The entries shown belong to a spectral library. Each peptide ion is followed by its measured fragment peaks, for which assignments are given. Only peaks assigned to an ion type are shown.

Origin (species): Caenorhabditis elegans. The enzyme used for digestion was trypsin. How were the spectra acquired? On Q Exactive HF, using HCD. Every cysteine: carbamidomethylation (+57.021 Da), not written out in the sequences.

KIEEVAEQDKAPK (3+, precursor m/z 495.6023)
Mz 129.103 Int 100 y1-H2O; Mz 147.113 Int 13 y1
Mz 226.155 Int 12 y2-H2O; Mz 244.167 Int 42 y2
Mz 315.204 Int 12 y3; Mz 443.301 Int 10 y4
Mz 582.313 Int 10 b5-NH3; Mz 599.334 Int 16 b5
Mz 622.322 Int 11 y11++
Certainty: secure, 99%

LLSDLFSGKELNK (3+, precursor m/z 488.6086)
Mz 120.081 Int 54 imm F; Mz 129.102 Int 56 y1-H2O
Mz 130.086 Int 19 y1-NH3; Mz 147.113 Int 30 y1
Mz 175.070 Int 7 int. SD-CO; Mz 199.180 Int 100 a2
Mz 201.123 Int 25 int. LS; Mz 203.066 Int 22 int. SD
Mz 227.174 Int 10 b2; Mz 261.155 Int 20 y2
Mz 316.152 Int 37 int. LSD; Mz 461.754 Int 10 y8++
Mz 503.282 Int 7 y4; Mz 518.293 Int 22 y9++
Mz 575.805 Int 7 y10++; Mz 619.323 Int 19 y11++
Mz 688.394 Int 9 y6; Mz 757.423 Int 7 y7-H2O
Mz 758.406 Int 8 b7-H2O; Mz 775.430 Int 42 y7
Mz 922.495 Int 28 y8
Certainty: secure, 99%

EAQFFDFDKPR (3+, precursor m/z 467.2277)
Mz 101.071 Int 24 imm Q; Mz 120.081 Int 100 imm F
Mz 173.092 Int 8 a2; Mz 183.077 Int 30 b2-H2O
Mz 235.108 Int 9 int. FD-CO; Mz 263.102 Int 7 int. FD
Mz 272.171 Int 21 y2; Mz 311.135 Int 26 b3-H2O
Mz 331.684 Int 8 y5++; Mz 389.195 Int 22 y6++
Mz 400.267 Int 29 y3; Mz 462.730 Int 9 y7++
Mz 515.287 Int 10 y4; Mz 536.270 Int 10 y8++
Mz 591.784 Int 8 y9-NH3++; Mz 662.365 Int 21 y5
Mz 777.384 Int 28 y6
Certainty: secure, 99%